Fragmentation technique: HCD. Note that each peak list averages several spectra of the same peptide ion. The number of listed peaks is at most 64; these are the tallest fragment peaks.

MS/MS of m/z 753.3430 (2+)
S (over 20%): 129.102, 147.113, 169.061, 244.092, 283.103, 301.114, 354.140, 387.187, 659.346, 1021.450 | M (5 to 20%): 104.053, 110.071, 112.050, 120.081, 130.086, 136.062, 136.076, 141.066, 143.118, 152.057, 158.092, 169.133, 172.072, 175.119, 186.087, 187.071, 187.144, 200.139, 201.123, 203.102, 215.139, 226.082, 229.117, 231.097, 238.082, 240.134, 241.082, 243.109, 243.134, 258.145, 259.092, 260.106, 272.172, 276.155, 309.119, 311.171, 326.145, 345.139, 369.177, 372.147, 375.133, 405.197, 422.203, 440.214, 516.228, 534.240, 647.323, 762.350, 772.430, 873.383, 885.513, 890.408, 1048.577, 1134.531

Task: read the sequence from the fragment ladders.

At charge 2+, a precursor m/z of 753.3430 gives a neutral mass of 1504.671 Da.

The y ions, taken from the C-terminus, build up from water plus a proton (19.018):
y1 147.113: +128.095 = K
y2 276.155: +129.042 = E
y3 405.197: +129.042 = E
y4 534.240: +129.043 = E
y5 647.323: +113.083 = L/I
y6 762.350: +115.027 = D
y7 890.408: +128.058 = Q
y8 1021.450: +131.042 = M
y9 1134.531: +113.081 = L/I
MH+ - last y ion: 371.15 = a gap of unknown composition

Starting from a proton (1.007), the b series reads from the N-terminus:
b? 187.071: +186.064 = tentatively W, or A + D, or E + G, order unknown
b? 301.114: +114.043 = N
b? 372.147: +71.033 = A

These singly charged ions give only part of the sequence: <gap 186.064>NALMQDLEEEK. Mass does not tell L from I, so L stands for either.

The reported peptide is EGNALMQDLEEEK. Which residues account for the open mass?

The gap of 186.064 is EG, calculated 186.064.
Peptide mass: 1504.672 Da (calculated).

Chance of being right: 0.99
Peak labels:
Imm-M	104.05
y1-H2O	129.10
y1-NH3	130.09
y1	147.11
int(NA-CO)	158.09
b2-H2O	169.06
int(GN)	172.07
int(NA)	186.09
b2	187.07
int(DL-CO)	201.12
int(LE-CO)	215.14
int(DL)	229.12
int(EE-CO)	231.10
int(EE-H2O)	241.08
int(GNA)	243.11
int(LE)	243.13
int(QD)	244.09
y2-H2O	258.15
int(EE)	259.09
int(MQ)	260.11
y2	276.16
b3-H2O	283.10
b3	301.11
b4-H2O	354.14
b4	372.15
int(MQD)	375.13
y3-H2O	387.19
y3	405.20
y4-H2O	516.23
y4	534.24
y5	647.32
y6	762.35
y7-NH3	873.38
y7	890.41
y8	1021.45
y9	1134.53